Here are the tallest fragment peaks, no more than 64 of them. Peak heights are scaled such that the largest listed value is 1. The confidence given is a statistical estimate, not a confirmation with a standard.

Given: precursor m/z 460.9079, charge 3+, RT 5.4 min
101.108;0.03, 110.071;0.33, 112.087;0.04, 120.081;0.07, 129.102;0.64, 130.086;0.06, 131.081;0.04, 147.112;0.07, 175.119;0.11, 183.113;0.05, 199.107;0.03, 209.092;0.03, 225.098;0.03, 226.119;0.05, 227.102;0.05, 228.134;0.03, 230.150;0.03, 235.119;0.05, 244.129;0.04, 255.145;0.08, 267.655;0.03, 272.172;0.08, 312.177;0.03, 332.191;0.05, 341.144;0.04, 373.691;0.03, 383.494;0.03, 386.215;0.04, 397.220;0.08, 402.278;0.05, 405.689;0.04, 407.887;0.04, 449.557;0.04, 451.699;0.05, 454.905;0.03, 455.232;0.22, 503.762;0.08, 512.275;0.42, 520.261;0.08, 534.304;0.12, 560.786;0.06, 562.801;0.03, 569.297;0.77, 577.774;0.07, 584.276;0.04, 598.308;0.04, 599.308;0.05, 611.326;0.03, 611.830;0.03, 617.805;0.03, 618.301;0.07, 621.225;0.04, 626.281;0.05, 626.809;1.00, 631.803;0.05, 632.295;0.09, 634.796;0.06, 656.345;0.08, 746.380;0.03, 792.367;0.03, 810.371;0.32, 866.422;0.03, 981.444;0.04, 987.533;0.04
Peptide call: KDNPNRGNVNPR [almost certain, 99%]
PTMs: none
Molecular formula: C55H93N23O19
Calculated mass: 1379.7018 Da
Precursor mass error: +0.0 ppm
Bonds covered: 7 of 11
Source protein: Actin-binding protein WASF2 (WASF2, Q9Y6W5)
Position in protein: 183-194
Neutral mass: 1379.702 Da
Matched peaks:
101.108;0.03 a1, 110.071;0.33 none, 112.087;0.04 Imm-R-NH3, 120.081;0.07 none, 129.102;0.64 none, 130.086;0.06 none, 131.081;0.04 none, 147.112;0.07 none, 175.119;0.11 y1, 183.113;0.05 none, 199.107;0.03 none, 209.092;0.03 none, 225.098;0.03 none, 226.119;0.05 b2-H2O, 227.102;0.05 b2-NH3, 228.134;0.03 none, 230.150;0.03 none, 235.119;0.05 none, 244.129;0.04 b2, 255.145;0.08 y2-NH3, 267.655;0.03 none, 272.172;0.08 y2, 312.177;0.03 none, 332.191;0.05 none, 341.144;0.04 b3-NH3, 373.691;0.03 none, 383.494;0.03 none, 386.215;0.04 y3, 397.220;0.08 none, 402.278;0.05 none, 405.689;0.04 none, 407.887;0.04 none, 449.557;0.04 none, 451.699;0.05 none, 454.905;0.03 parent-H2O+++, 455.232;0.22 none, 503.762;0.08 y9-NH3++, 512.275;0.42 y9++, 520.261;0.08 none, 534.304;0.12 none, 560.786;0.06 y10-NH3++, 562.801;0.03 none, 569.297;0.77 y10++, 577.774;0.07 none, 584.276;0.04 none, 598.308;0.04 none, 599.308;0.05 none, 611.326;0.03 none, 611.830;0.03 none, 617.805;0.03 y11-H2O++, 618.301;0.07 y11-NH3++, 621.225;0.04 none, 626.281;0.05 none, 626.809;1.00 y11++, 631.803;0.05 none, 632.295;0.09 none, 634.796;0.06 none, 656.345;0.08 y6, 746.380;0.03 none, 792.367;0.03 none, 810.371;0.32 none, 866.422;0.03 none, 981.444;0.04 none, 987.533;0.04 none

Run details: The biological material was derived from Homo sapiens. Experimental condition: material: right atrium biopsy; clinical group: mitral valve regurgitation; fraction: 7. Enzyme: trypsin. The measurements used Q Exactive as the mass spectrometer and HCD for fragmentation.